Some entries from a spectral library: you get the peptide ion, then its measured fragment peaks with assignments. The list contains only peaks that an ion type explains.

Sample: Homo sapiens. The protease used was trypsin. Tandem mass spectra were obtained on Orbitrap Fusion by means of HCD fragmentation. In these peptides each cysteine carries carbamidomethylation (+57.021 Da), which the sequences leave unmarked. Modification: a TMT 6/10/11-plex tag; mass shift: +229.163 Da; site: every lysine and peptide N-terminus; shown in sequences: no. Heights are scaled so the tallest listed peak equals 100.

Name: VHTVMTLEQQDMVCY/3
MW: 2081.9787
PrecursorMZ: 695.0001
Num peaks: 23
133.042 58 immonium C(cam)
136.076 59 immonium Y
182.081 17 y1
230.169 97 cleaved tag
284.175 11 b3²⁺
324.100 18 y2-H2O
329.240 13 b1
333.712 19 b4²⁺
342.112 50 y2
399.230 20 b5²⁺
440.748 100 b6-H2O²⁺
449.751 40 b6²⁺
466.297 17 b2
497.289 14 b7-H2O²⁺
567.347 25 b3
570.816 20 b8²⁺
666.418 36 b4
797.450 37 b5
880.494 18 b6-H2O
898.506 28 b6
993.575 15 b7-H2O
1011.585 17 b7
1140.622 33 b8
How sure: very high

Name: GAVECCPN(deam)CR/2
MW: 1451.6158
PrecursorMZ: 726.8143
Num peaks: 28
133.043 7 immonium C(cam)
158.092 2 y1-NH3
175.119 10 y1
213.086 2 int PN(deam)
230.170 9 cleaved tag
259.197 1 a1
287.191 4 b1
318.123 7 y2-NH3
330.233 5 a2
335.149 100 y2
358.228 12 b2
373.118 2 int CPN(deam)
429.302 4 a3
432.164 3 y3-H2O
433.151 1 y3-NH3
450.175 2 y3
457.296 9 b3
530.199 3 y4-NH3
547.225 2 y4
558.345 2 a4
586.339 12 b4
718.378 5 a5
746.370 7 b5
867.286 2 y6
878.405 9 a6
906.399 6 b6
996.333 1 y7
1118.478 16 b8
How sure: very high

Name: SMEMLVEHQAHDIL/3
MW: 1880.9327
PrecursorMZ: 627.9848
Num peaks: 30
201.123 23 int VE-CO
209.103 8 int AH
229.120 5 int VE
230.169 28 cleaved tag
249.098 5 int EH-H2O
253.092 17 int HD
266.124 14 int HQ
267.108 6 int EH
317.202 9 b1
324.130 9 int AHD
337.159 5 int HQA
366.175 9 int VEH
377.156 6 int EHQ-H2O
395.168 12 int EHQ
448.245 11 b2
452.189 6 int QAHD
466.206 6 int EHQA
549.291 9 a3
577.284 100 b3
593.792 18 b8²⁺
657.821 23 b9²⁺
680.328 13 a4
693.338 17 b10²⁺
708.326 93 b4
793.413 8 a5
819.384 12 b12²⁺
821.408 54 b5
920.486 20 b6
1049.516 30 b7
1385.687 5 b10
How sure: very high

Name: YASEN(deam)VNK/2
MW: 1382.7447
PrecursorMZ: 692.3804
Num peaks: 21
230.170 100 cleaved tag
365.239 12 a1
376.275 40 y1
393.233 24 b1
436.272 3 a2
464.272 11 b2
473.291 4 y2-NH3
490.318 14 y2
523.304 3 a3
551.301 6 b3
589.387 18 y3
680.342 8 b4
683.371 6 precursor-H2O²⁺
704.415 7 y4
795.372 34 b5
833.461 5 y5
866.446 3 a6
894.442 11 b6
920.487 7 y6
991.525 14 y7
1008.480 9 b7
How sure: very high

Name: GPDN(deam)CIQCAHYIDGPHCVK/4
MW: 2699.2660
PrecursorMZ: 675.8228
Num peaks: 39
133.042 49 immonium C(cam)
136.075 20 immonium Y
209.103 15 int AH
230.169 73 cleaved tag
273.133 13 int HY-CO
287.191 13 b1
301.129 17 int HY
369.133 14 int CAH
372.165 9 int AHY
376.275 80 y1
386.721 19 y4²⁺
452.170 10 int GPHC
463.755 27 y6²⁺
475.342 48 y2
499.270 33 b3
521.265 14 y7²⁺
529.238 11 int HYID
577.812 10 y8²⁺
614.296 79 b4
635.373 87 y3
659.341 26 y9²⁺
692.297 29 b10²⁺
727.875 17 y10²⁺
746.333 18 a5
772.426 27 y4
773.834 10 b11²⁺
774.326 100 b5
859.416 16 a6
869.480 11 y5
887.411 40 b6
887.891 10 b13²⁺
916.388 17 b14²⁺
926.508 38 y6
1015.467 21 b7
1041.526 18 y7
1154.614 18 y8
1175.505 12 b8
1246.535 24 b9
1317.677 9 y9
How sure: very high

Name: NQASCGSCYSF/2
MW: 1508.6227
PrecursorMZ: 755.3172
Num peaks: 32
120.080 18 immonium F
133.042 39 immonium C(cam)
136.075 100 immonium Y
166.086 30 y1
218.059 4 int CG
223.107 8 int YS-CO
230.169 22 cleaved tag
235.107 5 y2-H2O
248.068 6 int SC
251.103 8 int YS
253.118 22 y2
287.078 9 int SCG-H2O
296.105 15 int CY-CO
305.090 5 int SCG
324.100 4 int CY
344.212 15 b1
411.132 3 int SCY
444.274 7 a2
472.270 36 b2
515.312 7 a3
543.306 40 b3
612.325 9 b4-H2O
630.338 36 b4
762.371 10 a5
790.370 16 b5
847.390 21 b6
906.428 15 a7
916.411 16 b7-H2O
934.420 23 b7
1066.455 22 a8
1076.440 3 b8-H2O
1094.453 12 b8
How sure: very high